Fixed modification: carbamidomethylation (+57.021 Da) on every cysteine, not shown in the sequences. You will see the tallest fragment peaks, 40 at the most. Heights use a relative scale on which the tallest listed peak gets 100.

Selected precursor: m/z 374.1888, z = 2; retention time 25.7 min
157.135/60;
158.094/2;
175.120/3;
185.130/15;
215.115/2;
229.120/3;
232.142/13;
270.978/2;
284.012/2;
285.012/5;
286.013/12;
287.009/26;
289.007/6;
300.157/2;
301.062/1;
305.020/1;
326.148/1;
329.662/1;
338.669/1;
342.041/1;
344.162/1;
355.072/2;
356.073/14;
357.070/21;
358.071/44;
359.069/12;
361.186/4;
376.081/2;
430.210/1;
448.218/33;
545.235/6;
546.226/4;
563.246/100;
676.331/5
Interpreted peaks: {"157.135": "a2", "158.094": "y1-NH3", "175.120": "y1", "185.130": "b2", "215.115": "y2-NH3", "229.120": "int. LD", "232.142": "y2", "300.157": "b3", "329.662": "y6-H2O++", "338.669": "y6++", "344.162": "y3-NH3", "361.186": "y3", "430.210": "y4-H2O", "448.218": "y4", "545.235": "y5-H2O", "563.246": "y5", "676.331": "y6"}
What it could be:
1. ALDSEGR, 0.99
Calculated monoisotopic mass: 746.3559 Da; Mass error: +9.6 ppm; Share of listed intensity explained: 62%; Bond coverage: 6 of 6

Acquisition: The origin of the sample is Homo sapiens. Protease: trypsin. Fragmentation mode: HCD.